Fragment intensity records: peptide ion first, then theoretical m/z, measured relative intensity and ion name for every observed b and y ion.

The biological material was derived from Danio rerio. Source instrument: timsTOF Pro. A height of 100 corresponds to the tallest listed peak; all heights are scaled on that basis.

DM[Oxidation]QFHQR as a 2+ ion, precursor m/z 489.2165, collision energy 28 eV
pic 440.2365 / 100 <y3>
pic 715.3635 / 47 <y5>
pic 587.3049 / 47 <y4>
pic 303.1775 / 24 <y2>
pic 803.3141 / 20 <b6>
pic 263.0696 / 19 <b2>
pic 675.2555 / 18 <b5>
pic 391.1282 / 8 <b3>
pic 538.1966 / 4 <b4>

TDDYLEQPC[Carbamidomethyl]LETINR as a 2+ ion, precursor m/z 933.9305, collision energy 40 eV
pic 495.1722 / 100 <b4>
pic 1002.5037 / 48 <y8>
pic 608.2562 / 48 <b5>
pic 332.1089 / 45 <b3>
pic 737.2988 / 40 <b6>
pic 745.4203 / 28 <y6>
pic 865.3574 / 23 <b7>
pic 503.2936 / 23 <y4>
pic 1130.5623 / 22 <y9>
pic 402.2459 / 19 <y3>
pic 1465.6151 / 19 <b12>
pic 632.3362 / 15 <y5>
pic 1259.6049 / 9 <y10>
pic 289.1619 / 6 <y2>
pic 1364.5675 / 5 <b11>
pic 905.4509 / 5 <y7>
pic 1372.6890 / 5 <y11>

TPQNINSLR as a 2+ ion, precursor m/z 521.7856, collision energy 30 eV
pic 602.3621 / 100 <y5>
pic 554.2933 / 66 <b5>
pic 489.2780 / 57 <y4>
pic 716.4050 / 57 <y6>
pic 441.2092 / 43 <b4>
pic 327.1663 / 30 <b3>
pic 375.2350 / 10 <y3>
pic 844.4636 / 10 <y7>
pic 941.5163 / 10 <y8>

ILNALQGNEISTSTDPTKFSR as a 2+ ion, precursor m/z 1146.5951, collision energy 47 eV
pic 735.4148 / 100 <y6>
pic 850.4418 / 53 <y7>
pic 824.4625 / 51 <b8>
pic 412.2554 / 49 <b4>
pic 262.1510 / 44 <y2>
pic 1038.5215 / 41 <y9>
pic 525.3395 / 34 <b5>
pic 341.2183 / 32 <b3>
pic 953.5051 / 31 <b9>
pic 951.4894 / 28 <y8>
pic 710.4196 / 27 <b7>
pic 1139.5691 / 22 <y10>
pic 653.3981 / 21 <b6>
pic 1066.5891 / 21 <b10>
pic 638.3621 / 20 <y5>
pic 1226.6012 / 19 <y11>
pic 409.2194 / 9 <y3>
pic 1153.6212 / 9 <b11>
pic 1339.6852 / 8 <y12>
pic 537.3143 / 8 <y4>

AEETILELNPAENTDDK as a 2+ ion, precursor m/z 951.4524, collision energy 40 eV
pic 657.3454 / 100 <b6>
pic 262.1397 / 98 <y2>
pic 1003.4327 / 98 <y9>
pic 889.3898 / 94 <y8>
pic 1310.6475 / 89 <b12>
pic 478.2144 / 81 <y4>
pic 330.1296 / 79 <b3>
pic 786.3880 / 77 <b7>
pic 1245.5593 / 68 <y11>
pic 544.2613 / 62 <b5>
pic 721.2999 / 55 <y6>
pic 201.0870 / 53 <b2>
pic 431.1772 / 53 <b4>
pic 1013.5150 / 51 <b9>
pic 1116.5167 / 51 <y10>
pic 792.3370 / 47 <y7>
pic 592.2573 / 42 <y5>
pic 1424.6903 / 25 <b13>
pic 899.4720 / 21 <b8>
pic 1358.6434 / 17 <y12>